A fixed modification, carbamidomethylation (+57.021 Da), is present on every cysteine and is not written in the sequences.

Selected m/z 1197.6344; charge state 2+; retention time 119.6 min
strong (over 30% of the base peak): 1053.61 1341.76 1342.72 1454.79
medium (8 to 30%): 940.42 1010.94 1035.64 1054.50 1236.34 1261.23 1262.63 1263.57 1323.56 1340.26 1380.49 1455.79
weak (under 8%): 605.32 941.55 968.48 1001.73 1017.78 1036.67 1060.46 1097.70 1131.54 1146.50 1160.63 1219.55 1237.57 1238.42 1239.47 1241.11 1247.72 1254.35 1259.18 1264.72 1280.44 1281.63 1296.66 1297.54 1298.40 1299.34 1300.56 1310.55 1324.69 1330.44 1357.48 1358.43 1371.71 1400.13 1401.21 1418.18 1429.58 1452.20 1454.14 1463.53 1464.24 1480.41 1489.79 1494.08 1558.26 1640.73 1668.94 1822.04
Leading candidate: VPTADLEDVLPLAEDITNILS[+27.9949]K 0.25; alternatively VPTADLEDVLPLAEDIT[+27.9949]NILSK 0.10; alternatively VPTADLEDVLPLAEDITNILSK[+27.9949] 0.05
Ions assigned (top candidate): 1341.76: y12; 1053.61: b10; 1454.79: y13; 1342.72: y12 iso1; 940.42: b9; 1455.79: y13 iso1; 1263.57: b12; 1054.50: b10 iso1; 1035.64: b10-H2O; 1264.72: b12 iso1; 1131.54: y10; 941.55: b9 iso1; 1060.46: y9; 1668.94: y15; 1036.67: b10-H2O iso1

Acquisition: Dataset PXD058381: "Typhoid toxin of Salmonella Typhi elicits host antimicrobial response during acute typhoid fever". Source species: Homo sapiens. The sample: material: blood plasma, immunodepleted of 14 abundant proteins. Peptides were produced with trypsin as the protease. Fragmentation by CID; spectra measured on LTQ Orbitrap Elite. MS2 resolution: low (0.5 m/z tolerance).